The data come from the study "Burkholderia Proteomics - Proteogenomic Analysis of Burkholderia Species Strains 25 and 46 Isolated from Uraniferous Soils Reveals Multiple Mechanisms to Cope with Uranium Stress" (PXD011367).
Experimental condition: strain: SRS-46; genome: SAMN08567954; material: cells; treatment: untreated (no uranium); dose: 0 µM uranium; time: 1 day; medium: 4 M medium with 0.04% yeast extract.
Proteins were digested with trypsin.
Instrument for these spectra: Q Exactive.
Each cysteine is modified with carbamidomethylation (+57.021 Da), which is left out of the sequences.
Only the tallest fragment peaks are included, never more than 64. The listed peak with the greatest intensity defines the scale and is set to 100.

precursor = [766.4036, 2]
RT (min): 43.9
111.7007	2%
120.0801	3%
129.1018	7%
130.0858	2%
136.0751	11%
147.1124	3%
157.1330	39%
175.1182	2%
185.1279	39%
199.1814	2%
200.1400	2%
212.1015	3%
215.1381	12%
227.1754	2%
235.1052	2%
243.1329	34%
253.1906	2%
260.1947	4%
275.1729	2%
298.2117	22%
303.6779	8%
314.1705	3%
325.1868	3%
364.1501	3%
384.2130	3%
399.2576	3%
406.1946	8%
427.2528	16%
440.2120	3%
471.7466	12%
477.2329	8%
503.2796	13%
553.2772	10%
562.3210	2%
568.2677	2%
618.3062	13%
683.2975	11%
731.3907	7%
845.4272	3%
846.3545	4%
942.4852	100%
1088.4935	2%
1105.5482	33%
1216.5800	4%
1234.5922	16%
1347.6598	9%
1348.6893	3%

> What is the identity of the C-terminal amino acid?
Residue: lysine (K).

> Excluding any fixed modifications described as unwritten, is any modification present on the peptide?
None to report.

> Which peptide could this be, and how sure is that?
AILEYPNIDQDLK
Confidence: 99%

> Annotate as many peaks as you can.
y1 at 147.1124; y2 at 260.1947; y4 at 503.2796; y5 at 618.3062; y6 at 731.3907; y7 at 845.4272; y8 at 942.4852; y8^2 at 471.7466; y9 at 1105.5482; y9^2 at 553.2772; y10 at 1234.5922; b2 at 185.1279; b3 at 298.2117; b4 at 427.2528; y1-H2O at 129.1018; y1-NH3 at 130.0858; y10-H2O at 1216.5800; a2 at 157.1330; a4 at 399.2576; internal IL-CO at 199.1814; internal PN at 212.1015; internal LE-CO at 215.1381; internal IL at 227.1754; internal LE at 243.1329; internal PNI at 325.1868; internal LEY at 406.1946; internal PNID at 440.2120; internal PNIDQ at 568.2677; internal PNIDQD at 683.2975; imm Y at 136.0751

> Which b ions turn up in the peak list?
b2, b3 and b4.